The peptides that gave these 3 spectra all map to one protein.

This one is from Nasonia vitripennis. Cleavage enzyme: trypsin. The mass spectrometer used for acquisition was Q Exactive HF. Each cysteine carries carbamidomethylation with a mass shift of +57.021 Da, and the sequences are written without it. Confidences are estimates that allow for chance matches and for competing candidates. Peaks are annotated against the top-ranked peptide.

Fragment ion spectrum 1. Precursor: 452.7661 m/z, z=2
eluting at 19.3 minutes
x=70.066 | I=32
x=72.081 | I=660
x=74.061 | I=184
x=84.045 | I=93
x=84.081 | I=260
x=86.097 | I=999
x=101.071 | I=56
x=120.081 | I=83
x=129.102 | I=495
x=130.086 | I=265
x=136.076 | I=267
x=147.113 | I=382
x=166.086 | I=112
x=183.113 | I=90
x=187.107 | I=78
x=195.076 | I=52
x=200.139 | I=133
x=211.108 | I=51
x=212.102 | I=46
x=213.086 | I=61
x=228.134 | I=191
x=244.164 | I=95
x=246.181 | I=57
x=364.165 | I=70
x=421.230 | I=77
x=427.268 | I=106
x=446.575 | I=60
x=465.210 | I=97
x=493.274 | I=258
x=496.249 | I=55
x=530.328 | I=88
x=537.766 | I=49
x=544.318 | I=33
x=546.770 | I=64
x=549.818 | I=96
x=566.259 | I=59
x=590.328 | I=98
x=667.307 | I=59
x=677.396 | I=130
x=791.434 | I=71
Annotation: 70.066 [P immonium], 84.081 [K-NH3 immonium], 86.097 [L/I immonium], 120.081 [F immonium], 129.102 [y1-H2O], 130.086 [y1-NH3], 147.113 [y1], 200.139 [a2], 211.108 [b2-NH3], 228.134 [b2], 244.164 [y2], 530.328 [y5], 677.396 [y6], 791.434 [y7]
Candidate peptides: {"INFSAKPK": "99%"}

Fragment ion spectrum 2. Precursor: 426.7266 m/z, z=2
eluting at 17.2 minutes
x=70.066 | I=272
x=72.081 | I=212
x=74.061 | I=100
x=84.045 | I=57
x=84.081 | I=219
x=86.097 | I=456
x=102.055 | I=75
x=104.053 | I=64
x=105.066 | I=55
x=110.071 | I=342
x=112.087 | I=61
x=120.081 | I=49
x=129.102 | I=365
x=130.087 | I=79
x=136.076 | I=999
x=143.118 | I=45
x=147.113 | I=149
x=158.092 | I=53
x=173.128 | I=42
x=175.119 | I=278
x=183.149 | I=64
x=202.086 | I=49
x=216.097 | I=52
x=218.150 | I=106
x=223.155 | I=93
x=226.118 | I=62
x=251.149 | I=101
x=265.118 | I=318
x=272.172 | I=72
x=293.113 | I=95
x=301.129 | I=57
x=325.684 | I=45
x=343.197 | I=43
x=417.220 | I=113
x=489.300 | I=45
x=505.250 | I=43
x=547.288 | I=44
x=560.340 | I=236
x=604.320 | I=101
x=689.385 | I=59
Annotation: 72.081 [V immonium], 74.061 [T immonium], 84.045 [E-H2O immonium], 84.081 [K-NH3 immonium], 102.055 [E immonium], 129.102 [y1-H2O], 130.087 [y1-NH3], 136.076 [Y immonium], 147.113 [y1], 218.150 [y2], 265.118 [a2], 293.113 [b2], 343.197 [internal ATAV], 489.300 [y5], 560.340 [y6], 689.385 [y7]
Candidate peptides: {"YEATAVAK": "99%"}

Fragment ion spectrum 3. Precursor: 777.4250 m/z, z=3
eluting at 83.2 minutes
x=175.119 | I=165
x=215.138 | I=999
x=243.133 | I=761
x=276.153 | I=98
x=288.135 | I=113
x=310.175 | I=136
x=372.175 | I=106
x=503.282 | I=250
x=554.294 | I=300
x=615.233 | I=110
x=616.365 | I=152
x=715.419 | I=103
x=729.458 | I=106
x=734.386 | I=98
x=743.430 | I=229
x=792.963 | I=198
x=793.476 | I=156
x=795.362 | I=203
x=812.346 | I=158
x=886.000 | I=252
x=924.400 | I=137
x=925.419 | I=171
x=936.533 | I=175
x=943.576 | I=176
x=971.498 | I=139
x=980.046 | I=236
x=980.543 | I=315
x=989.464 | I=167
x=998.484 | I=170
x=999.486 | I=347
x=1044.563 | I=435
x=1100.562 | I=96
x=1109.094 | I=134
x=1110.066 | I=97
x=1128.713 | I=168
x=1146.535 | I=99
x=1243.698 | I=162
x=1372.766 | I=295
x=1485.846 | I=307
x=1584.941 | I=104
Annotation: 215.138 [a2], 243.133 [b2], 276.153 [y2], 288.135 [internal TW], 372.175 [b3], 503.282 [y4], 616.365 [y5], 729.458 [y6], 743.430 [y13++], 792.963 [y14++], 886.000 [y15++], 936.533 [y16++], 943.576 [y8], 971.498 [b17++], 980.046 [y17++], 980.543 [y17++ isotope], 1044.563 [y18++], 1100.562 [y19-NH3++], 1109.094 [y19++], 1128.713 [y10], 1372.766 [y12], 1485.846 [y13], 1584.941 [y14]
Candidate peptides: {"LEESTWVIEDGKTLLINLEK": "99%"}

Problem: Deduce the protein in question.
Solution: Nuclear migration protein nudC (100114153, A0A7M7IMM4).

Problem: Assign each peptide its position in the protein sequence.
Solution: YEATAVAK (60-67), INFSAKPK (195-202), LEESTWVIEDGKTLLINLEK (234-253).

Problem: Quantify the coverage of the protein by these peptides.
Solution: The covered part amounts to 36 of 337 residues (11%).